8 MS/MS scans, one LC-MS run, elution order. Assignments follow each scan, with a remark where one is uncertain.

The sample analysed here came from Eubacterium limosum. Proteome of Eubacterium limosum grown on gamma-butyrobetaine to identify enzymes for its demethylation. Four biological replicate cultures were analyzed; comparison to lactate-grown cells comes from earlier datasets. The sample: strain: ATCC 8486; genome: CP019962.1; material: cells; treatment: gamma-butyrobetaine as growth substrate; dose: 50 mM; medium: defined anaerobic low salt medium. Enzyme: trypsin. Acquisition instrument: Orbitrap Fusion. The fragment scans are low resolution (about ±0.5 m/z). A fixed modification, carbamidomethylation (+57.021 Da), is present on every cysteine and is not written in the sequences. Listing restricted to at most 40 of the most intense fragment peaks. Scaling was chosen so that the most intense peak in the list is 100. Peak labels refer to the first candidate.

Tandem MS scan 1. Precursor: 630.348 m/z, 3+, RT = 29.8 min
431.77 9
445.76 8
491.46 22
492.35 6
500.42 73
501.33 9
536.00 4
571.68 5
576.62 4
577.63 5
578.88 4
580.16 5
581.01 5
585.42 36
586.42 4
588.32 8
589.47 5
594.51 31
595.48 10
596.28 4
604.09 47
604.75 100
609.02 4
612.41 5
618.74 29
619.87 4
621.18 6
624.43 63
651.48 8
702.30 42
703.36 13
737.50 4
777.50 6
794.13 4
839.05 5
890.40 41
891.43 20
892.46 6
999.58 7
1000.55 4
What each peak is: y(9)++ = 500.42; p-H2O+++ = 624.43; y(6) = 702.30; b(9) = 890.40; y(11)++ = 585.42; b(12)++ = 594.51; y(9)-H2O++ = 491.46; b(9) isotope = 891.43; y(6) isotope = 703.36; b(9)++ = 445.76; b(13)++ = 651.48; y(5) = 588.32; y(9) = 999.58; b(8) = 777.50; y(16)++ = 839.05; y(9) isotope = 1000.55; b(16)++ = 794.13
Candidate sequences:
1) VLADHLAGLPTVNN[+0.9840]GLQR (0.90)
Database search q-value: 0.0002

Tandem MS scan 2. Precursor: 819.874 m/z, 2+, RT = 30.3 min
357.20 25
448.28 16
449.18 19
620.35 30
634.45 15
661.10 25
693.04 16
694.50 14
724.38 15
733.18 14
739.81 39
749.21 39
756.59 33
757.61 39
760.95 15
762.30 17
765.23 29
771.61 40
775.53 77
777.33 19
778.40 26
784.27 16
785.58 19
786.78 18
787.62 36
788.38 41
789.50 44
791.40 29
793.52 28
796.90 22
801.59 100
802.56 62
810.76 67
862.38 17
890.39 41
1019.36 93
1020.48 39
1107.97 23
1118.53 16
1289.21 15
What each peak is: y(9) = 1019.36; p-H2O++ = 810.76; y(8) = 890.39; y(9) isotope = 1020.48; b(6) = 749.21; b(5) = 620.35; y(7) = 777.33; b(7) = 862.38; y(4) = 448.28; y(10) = 1118.53
Candidate sequences:
1) YDELVEIEQ[+0.9840]ADGEK (0.80)
2) another sequence or form (0.20)

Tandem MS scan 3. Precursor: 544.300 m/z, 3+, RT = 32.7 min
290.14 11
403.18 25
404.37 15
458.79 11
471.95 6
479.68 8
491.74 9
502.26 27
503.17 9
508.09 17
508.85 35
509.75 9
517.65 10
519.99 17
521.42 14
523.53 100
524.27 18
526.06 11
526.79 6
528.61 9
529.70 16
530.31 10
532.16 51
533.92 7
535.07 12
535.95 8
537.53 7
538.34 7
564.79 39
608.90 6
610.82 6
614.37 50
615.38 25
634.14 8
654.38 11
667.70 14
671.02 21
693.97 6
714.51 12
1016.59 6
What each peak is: b(13)++ or y(11)++ = 564.79; y(4) = 502.26; y(5) = 615.38; y(3) = 403.18; b(15)++ = 671.02; y(6) = 714.51; b(11)++ = 458.79; y(2) = 290.14; y(10)-H2O++ = 526.79
Candidate sequences:
1) ASSSAVGAADVVLVIDR picked at isotope +1 (0.99)
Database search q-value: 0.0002

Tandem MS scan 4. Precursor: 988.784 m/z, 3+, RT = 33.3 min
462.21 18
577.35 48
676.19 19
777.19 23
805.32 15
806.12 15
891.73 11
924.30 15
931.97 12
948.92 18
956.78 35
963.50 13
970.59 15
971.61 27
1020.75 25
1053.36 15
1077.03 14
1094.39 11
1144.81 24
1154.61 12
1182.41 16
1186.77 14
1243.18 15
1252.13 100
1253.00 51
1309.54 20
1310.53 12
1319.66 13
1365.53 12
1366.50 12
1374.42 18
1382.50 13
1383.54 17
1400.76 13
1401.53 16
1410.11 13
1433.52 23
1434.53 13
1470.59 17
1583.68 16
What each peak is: b(23)++ = 1252.13; b(18)++ = 956.78; b(19)++ = 1020.75; b(21)++ = 1144.81; y(7) = 777.19; b(24)++ = 1309.54; y(6) = 676.19; b(25)++ = 1374.42; y(4) = 462.21; y(10) = 1182.41; b(23)-H2O++ = 1243.18; y(9) = 1053.36; y(8) = 924.30; y(12) or b(13) = 1382.50; b(17)++ = 891.73; b(20)++ = 1094.39
Candidate sequences:
1) KMESANYSDDGIATVSLEEFTN[+0.9840]VDEAK (0.85)
2) another sequence or form (0.15)
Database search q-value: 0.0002

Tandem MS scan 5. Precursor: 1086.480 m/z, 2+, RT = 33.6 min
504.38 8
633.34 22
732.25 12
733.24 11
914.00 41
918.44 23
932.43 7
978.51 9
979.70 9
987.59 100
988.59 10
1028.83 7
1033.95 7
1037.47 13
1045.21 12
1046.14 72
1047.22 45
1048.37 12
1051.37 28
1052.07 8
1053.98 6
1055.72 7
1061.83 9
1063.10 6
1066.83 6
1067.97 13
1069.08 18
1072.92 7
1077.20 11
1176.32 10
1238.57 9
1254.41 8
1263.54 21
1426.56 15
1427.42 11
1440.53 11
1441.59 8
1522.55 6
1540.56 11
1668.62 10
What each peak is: y(16)++ = 987.59; y(15)++ = 914.00; y(7) = 918.44; y(5) = 633.34; y(10) = 1263.54; y(11) = 1426.56; y(6) = 732.25; b(12) = 1440.53; p-H2O++ = 1077.20; y(11) isotope = 1427.42; y(12) = 1540.56; b(14) = 1668.62; y(9) = 1176.32; b(11) = 1254.41; b(12) isotope = 1441.59
Candidate sequences:
1) VVFN[+0.9840]GNNYSEEWVEEAER (0.70)
2) VVFNGN[+0.9840]NYSEEWVEEAER (0.15)
3) VVFNGNN[+0.9840]YSEEWVEEAER (0.10)
The site of the modification is ambiguous.

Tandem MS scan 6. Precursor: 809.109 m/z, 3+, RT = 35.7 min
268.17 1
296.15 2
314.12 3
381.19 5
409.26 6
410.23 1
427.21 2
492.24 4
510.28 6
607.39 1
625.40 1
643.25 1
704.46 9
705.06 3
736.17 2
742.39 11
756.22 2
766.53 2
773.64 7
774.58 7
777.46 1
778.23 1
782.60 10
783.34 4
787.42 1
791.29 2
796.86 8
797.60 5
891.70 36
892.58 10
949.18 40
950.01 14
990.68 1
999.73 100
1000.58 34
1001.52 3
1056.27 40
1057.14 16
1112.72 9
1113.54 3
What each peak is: y(19)++ = 999.73; y(18)++ = 949.18; y(20)++ = 1056.27; y(17)++ = 891.70; y(21)+++ = 742.39; y(20)+++ = 704.46; y(10) or y(21)++ = 1112.72; b(5)-H2O = 510.28; b(4)-H2O = 409.26; b(3) = 314.12; b(4) = 427.21; b(4)-H2O isotope = 410.23
Candidate sequences:
1) EAIITDPMLATGVSSVHTIDILK picked at isotope +1 (0.90)
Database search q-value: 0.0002
Organism: Eubacterium limosum

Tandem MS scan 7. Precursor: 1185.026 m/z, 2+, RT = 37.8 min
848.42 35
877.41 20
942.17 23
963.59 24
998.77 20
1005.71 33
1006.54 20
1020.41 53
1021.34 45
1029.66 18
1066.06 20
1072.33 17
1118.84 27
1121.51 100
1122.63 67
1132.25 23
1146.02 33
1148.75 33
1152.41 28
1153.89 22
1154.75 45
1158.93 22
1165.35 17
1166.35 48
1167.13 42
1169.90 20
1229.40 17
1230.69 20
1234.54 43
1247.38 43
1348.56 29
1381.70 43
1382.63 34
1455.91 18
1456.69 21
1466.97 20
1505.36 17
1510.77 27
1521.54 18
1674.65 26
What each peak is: y(11) = 1121.51; y(11) isotope = 1122.63; y(10) = 1020.41; b(9) = 1247.38; y(12) = 1234.54; y(13) = 1381.70; y(8) = 848.42; y(13) isotope = 1382.63; b(10) = 1348.56; y(14) = 1510.77; y(9) = 963.59; b(9)-H2O = 1229.40
Candidate sequences:
1) YTDWEYEFITGDGSDESLLK picked at isotope +1 (0.90)
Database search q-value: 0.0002

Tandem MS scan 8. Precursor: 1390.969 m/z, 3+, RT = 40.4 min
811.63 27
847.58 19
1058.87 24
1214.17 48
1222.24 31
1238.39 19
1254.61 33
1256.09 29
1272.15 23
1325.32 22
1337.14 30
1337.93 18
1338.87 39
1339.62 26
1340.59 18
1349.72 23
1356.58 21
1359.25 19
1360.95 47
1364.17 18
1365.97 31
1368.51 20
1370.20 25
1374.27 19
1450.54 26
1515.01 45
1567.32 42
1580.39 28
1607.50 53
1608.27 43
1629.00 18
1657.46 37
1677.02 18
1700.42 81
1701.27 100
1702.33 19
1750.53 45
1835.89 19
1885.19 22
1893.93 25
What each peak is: y(30)++ = 1700.42; y(28)++ = 1607.50; y(21)++ = 1214.17; y(31)++ = 1750.53; y(26)++ = 1515.01; y(29)++ = 1657.46; b(13)-NH3 = 1254.61; y(14)++ = 811.63; y(25)++ = 1450.54; y(34)++ = 1893.93
Candidate sequences:
1) DIGVDATVSVNAETDWAGQ[+0.9840]ETYLIGWGSPFDPDDHTYK (0.65)
2) DIGVDATVSVNAETDWAGQETYLIGWGSPFDPDDHTYK picked at isotope +1 (0.15)
3) DIGVDATVSVN[+0.9840]AETDWAGQETYLIGWGSPFDPDDHTYK (0.10)
Deamidation and a 13C precursor both add about 1 Da.